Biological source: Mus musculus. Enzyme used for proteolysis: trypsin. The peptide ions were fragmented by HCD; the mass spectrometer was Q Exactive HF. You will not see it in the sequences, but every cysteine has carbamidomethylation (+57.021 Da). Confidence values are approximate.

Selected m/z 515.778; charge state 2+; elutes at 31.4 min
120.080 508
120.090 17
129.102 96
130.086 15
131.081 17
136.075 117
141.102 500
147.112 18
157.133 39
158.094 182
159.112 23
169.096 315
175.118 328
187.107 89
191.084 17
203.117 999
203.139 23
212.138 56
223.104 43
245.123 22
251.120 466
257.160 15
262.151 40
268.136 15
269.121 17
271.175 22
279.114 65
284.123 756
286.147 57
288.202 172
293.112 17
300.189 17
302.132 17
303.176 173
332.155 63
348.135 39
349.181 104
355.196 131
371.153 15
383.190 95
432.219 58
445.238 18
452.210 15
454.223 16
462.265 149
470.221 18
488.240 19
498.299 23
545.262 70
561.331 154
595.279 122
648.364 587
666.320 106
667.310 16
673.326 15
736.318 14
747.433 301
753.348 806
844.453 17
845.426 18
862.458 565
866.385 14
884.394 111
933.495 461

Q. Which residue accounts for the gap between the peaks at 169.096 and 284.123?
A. The peaks are 115.027 apart, matching aspartate (D) with residue mass 115.027.

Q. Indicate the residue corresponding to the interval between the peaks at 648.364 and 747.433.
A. The spacing comes out at 99.069. That corresponds to valine (V), residue mass 99.068.

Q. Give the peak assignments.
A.
175.12  y1
262.15  y2
349.18  y3
462.27  y4
561.33  y5
648.36  y6
747.43  y7
862.46  y8
933.50  y9
169.10  b2
284.12  b3
383.19  b4
470.22  b5
245.12  y2-NH3
332.16  y3-NH3
445.24  y4-NH3
844.45  y8-H2O
845.43  y8-NH3
452.21  b5-H2O
141.10  a2
355.20  a4
159.11  internal-VS-CO
187.11  internal-VS
300.19  internal-SVI
302.13  internal-DVS

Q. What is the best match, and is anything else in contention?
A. PADVSVISSR (0.99)

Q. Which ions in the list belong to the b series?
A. b2, b3, b4 and b5.

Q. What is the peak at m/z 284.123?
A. m/z 284.123, ion b3, the first 3 residues (PAD), charge 1+.

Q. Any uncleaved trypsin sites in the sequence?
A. None.

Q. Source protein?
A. Small ribosomal subunit protein uS2 (Rpsa, P14206), residues 71 to 80.